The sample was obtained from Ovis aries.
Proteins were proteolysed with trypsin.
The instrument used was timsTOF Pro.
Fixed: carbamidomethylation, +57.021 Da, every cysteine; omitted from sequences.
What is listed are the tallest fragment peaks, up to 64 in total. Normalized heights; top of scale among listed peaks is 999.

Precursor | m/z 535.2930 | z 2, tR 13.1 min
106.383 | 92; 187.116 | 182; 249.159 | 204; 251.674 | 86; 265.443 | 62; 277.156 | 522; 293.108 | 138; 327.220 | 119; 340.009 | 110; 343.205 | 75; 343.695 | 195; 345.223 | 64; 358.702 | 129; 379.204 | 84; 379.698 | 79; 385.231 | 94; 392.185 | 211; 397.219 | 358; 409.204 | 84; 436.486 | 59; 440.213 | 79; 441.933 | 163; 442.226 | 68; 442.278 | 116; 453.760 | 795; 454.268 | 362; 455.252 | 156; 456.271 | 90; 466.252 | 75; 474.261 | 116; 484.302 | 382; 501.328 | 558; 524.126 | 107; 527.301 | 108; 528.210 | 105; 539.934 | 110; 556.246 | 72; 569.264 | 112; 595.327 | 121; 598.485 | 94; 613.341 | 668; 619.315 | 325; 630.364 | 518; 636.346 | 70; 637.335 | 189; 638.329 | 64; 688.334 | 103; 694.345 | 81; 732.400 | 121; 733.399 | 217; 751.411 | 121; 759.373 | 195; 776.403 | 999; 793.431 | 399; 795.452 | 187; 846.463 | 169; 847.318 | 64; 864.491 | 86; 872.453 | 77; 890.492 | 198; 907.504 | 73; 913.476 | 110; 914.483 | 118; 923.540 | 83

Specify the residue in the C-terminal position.
Arginine, symbol R.

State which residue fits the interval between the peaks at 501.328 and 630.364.
The match is glutamate (E): gap 129.036, residue mass 129.043.

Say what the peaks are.
249.159 [a2]; 277.156 [b2]; 385.231 [y3-NH3]; 397.219 [y6^2]; 440.213 [b3]; 453.760 [y7^2]; 484.302 [y4-NH3]; 501.328 [y4]; 569.264 [b4]; 613.341 [y5-NH3]; 630.364 [y5]; 776.403 [y6-NH3]; 793.431 [y6]

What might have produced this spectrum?
YLYEVARR
Estimated probability: 0.95
Other candidates: nothing close

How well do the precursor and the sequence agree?
The calculated m/z is 535.2931, so the error is -0.2 ppm.

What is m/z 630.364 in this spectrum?
It is y5 at m/z 630.364: the last 5 residues (EVARR), charge 1+.

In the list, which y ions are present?
y4, y5, y6 and y7.